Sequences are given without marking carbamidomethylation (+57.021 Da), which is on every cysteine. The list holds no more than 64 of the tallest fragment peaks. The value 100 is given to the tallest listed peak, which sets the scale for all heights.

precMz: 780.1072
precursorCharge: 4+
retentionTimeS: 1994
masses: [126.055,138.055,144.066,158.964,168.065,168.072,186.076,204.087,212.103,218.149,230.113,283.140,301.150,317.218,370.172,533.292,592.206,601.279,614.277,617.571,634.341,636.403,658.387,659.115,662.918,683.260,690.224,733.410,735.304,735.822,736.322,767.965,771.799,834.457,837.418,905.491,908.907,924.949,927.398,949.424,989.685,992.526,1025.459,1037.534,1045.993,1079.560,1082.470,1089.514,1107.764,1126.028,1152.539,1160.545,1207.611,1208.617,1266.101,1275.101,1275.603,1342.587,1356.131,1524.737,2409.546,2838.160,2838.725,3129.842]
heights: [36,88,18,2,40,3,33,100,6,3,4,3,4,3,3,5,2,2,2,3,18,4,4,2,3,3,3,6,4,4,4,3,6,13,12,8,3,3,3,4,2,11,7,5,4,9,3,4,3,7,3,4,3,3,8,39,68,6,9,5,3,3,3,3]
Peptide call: ASAAASQDSHVTTDQSSATVTSEVAK plus O-linked sugar of composition HexNAc2Hex1 (+568.212 Da), site not determined
Estimated probability: 0.90
Annotated peaks:
204.09 oxonium HexNAc
138.06 oxonium HexNAc fragment
1275.60 Y0²⁺ iso1
168.07 oxonium HexNAc-2H2O
1275.10 Y0²⁺
186.08 oxonium HexNAc-H2O
634.34 y6
144.07 oxonium HexNAc fragment
834.46 y8
992.53 y10
1079.56 y11
905.49 y9
1025.46 b11
212.10 b3-H2O
1342.59 b14
733.41 y7
533.29 y5
1524.74 y15
1045.99 y20²⁺
736.32 b15²⁺ iso1
1089.51 y21²⁺
949.42 b20-H2O²⁺
301.15 b4
230.11 b3
1160.55 y23²⁺
735.82 b15²⁺
908.91 b19²⁺
1208.62 y12 iso1
1207.61 y12
283.14 b4-H2O
317.22 y3
218.15 y2
614.28 b13²⁺

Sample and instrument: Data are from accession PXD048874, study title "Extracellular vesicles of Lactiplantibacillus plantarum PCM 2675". Proteins carried in extracellular vesicles of the probiotic Lactiplantibacillus plantarum PCM 2675 were identified by shotgun proteomics. Vesicles were isolated from cells grown on MRS agar, and two biological replicates were analysed; there is no comparison group in this dataset. Conditions of this sample: organism: Lactiplantibacillus plantarum; strain: PCM 2675; material: extracellular vesicles; medium: MRS agar. The digest was prepared with trypsin. The instrument was Q Exactive HF.